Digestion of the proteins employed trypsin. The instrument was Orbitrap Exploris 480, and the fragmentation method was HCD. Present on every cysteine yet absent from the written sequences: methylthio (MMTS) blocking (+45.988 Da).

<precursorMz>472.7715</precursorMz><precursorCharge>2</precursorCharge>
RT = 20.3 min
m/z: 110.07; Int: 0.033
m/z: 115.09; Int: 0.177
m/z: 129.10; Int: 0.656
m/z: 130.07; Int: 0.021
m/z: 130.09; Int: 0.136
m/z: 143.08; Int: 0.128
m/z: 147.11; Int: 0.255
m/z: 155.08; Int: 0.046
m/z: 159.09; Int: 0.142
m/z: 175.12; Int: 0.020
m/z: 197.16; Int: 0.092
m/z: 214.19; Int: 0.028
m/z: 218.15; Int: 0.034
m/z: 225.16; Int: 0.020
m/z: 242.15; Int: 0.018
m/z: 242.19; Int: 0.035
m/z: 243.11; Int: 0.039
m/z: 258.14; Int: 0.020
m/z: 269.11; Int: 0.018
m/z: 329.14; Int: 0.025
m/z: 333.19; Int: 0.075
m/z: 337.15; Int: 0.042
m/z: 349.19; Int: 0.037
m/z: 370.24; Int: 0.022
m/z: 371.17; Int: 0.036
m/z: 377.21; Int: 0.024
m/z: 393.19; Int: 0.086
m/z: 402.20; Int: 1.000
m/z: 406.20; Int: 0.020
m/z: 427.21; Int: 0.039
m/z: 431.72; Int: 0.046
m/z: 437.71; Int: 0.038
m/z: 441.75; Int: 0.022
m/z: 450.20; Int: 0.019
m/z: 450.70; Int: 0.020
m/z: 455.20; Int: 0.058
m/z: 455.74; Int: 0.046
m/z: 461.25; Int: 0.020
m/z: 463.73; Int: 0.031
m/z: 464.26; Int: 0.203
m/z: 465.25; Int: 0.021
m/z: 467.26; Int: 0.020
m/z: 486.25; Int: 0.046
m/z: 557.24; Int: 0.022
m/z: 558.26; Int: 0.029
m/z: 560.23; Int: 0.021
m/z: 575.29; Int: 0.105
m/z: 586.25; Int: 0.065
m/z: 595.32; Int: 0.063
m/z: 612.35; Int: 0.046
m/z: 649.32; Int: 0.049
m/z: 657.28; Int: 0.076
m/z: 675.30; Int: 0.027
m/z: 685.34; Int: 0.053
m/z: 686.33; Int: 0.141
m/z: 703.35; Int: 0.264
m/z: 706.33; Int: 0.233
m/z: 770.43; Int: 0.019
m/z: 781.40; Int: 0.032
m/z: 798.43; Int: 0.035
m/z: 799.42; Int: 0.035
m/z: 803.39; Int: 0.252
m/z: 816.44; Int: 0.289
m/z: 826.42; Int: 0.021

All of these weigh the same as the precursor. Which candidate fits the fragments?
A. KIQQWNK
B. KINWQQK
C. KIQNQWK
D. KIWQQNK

The answer is C, KIQNQWK.

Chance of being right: 99%
Peak annotations:
129.10: y1-H2O
816.44: y6
703.35: y5
147.11: y1
464.26: precursor-NH3²⁺
159.09: imm. W
686.33: y5-NH3
130.09: y1-NH3
575.29: y4
333.19: y2
595.32: b5-NH3
612.35: b5
371.17: int(QNQ)
799.42: b6 M+1
242.19: b2
798.43: b6
781.40: b6-NH3
214.19: a2
557.24: int(QNQW)
370.24: b3
467.26: b4-NH3
461.25: y3
225.16: b2-NH3
770.43: a6